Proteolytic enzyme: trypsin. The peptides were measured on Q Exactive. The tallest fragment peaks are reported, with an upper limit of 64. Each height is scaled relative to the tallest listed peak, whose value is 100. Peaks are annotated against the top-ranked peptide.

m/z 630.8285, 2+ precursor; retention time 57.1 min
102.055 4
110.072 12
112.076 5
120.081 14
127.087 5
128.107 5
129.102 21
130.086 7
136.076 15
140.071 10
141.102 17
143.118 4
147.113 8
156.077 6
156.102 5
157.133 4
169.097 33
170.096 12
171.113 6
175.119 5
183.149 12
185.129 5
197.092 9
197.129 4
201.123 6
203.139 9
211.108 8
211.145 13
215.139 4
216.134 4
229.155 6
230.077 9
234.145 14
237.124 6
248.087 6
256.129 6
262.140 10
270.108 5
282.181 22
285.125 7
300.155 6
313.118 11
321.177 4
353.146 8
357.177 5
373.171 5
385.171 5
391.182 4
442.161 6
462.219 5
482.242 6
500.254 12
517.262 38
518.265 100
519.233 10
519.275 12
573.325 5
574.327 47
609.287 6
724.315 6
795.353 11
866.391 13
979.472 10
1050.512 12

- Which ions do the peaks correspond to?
  immonium E (102.055) | immonium F (120.081) | y1-H2O (129.102) | y1-NH3 (130.086) | y1 (147.113) | a2 (183.149) | b2 (211.145) | y2 (262.140) | b3 (282.181) | y3-H2O (373.171) | y3 (391.182) | y4 (462.219) | y5 (609.287) | y6 (724.315) | y7 (795.353) | y8 (866.391) | y9 (979.472) | y10 (1050.512)

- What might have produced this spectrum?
  LPALAADFAEDK [99%]